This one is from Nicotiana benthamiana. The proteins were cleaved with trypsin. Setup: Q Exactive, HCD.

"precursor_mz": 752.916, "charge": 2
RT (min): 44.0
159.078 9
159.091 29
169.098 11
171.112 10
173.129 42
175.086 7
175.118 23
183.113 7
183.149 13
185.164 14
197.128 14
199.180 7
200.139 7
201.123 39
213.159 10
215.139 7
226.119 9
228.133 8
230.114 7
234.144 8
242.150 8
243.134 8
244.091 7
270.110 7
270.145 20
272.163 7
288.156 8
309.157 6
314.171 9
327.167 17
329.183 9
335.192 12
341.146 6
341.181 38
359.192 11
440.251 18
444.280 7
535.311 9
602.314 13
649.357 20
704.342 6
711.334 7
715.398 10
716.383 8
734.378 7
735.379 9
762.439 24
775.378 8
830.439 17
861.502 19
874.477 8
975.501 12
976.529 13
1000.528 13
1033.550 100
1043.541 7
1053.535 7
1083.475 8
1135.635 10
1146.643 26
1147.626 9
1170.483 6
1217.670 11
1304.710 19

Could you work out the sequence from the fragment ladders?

The precursor at m/z 752.916 with charge 2+ has a neutral mass of 1503.817 Da.

y-ion series, C-terminus onward, starting at 19.018 (water plus a proton):
y2 234.144: +215.126 = a gap that could be K + S
y3 335.192: +101.048 = T
y5 535.311: +200.119 = a gap that could be L/I + S, or T + V
y6 649.357: +114.046 = N
y7 762.439: +113.082 = L/I
y8 861.502: +99.063 = V
y9 976.529: +115.027 = D
y10 1033.550: +57.021 = G
y11 1146.643: +113.093 = L/I
y12 1217.670: +71.027 = A
y13 1304.710: +87.040 = S
Remaining mass between the last y ion and MH+: 200.11 = a gap that could be L/I + S, or T + V

b ions read from the N-terminal end; the starting point is a proton (1.007):
b2 201.123: +200.116 = a gap that could be L/I + S, or T + V
b3 288.156: +87.033 = S
b4 359.192: +71.036 = A

These singly charged ions give only part of the sequence: [200.116]SALGDVLN[200.119]T[215.126]. Leu and Ile weigh the same, so both are written L.

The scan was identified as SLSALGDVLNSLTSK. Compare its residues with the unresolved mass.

- SL: calculated 200.116, observed 200.116
- SL: calculated 200.116, observed 200.119
- SK: calculated 215.127, observed 215.126
Its calculated mass is 1503.814 Da, and the precursor gives 1503.817.

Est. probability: 99%
Identified fragments:
* 1033.550 = y10
* 173.129 = a2
* 201.123 = b2
* 341.181 = b4-H2O
* 1146.643 = y11
* 762.439 = y7
* 649.357 = y6
* 270.145 = b3-H2O
* 861.502 = y8
* 1304.710 = y13
* 197.128 = LT-H2O internal
* 185.164 = VL-CO internal
* 976.529 = y9
* 335.192 = y3
* 1217.670 = y12
* 359.192 = b4
* 171.112 = LG internal
* 213.159 = VL internal
* 535.311 = y5
* 159.078 = SA internal
* 329.183 = SALG internal
* 288.156 = b3
* 228.133 = LN internal
* 234.144 = y2
* 242.150 = ALG internal
* 215.139 = LT internal
* 200.139 = LN-CO internal
* 183.113 = b2-H2O
* 272.163 = LSA internal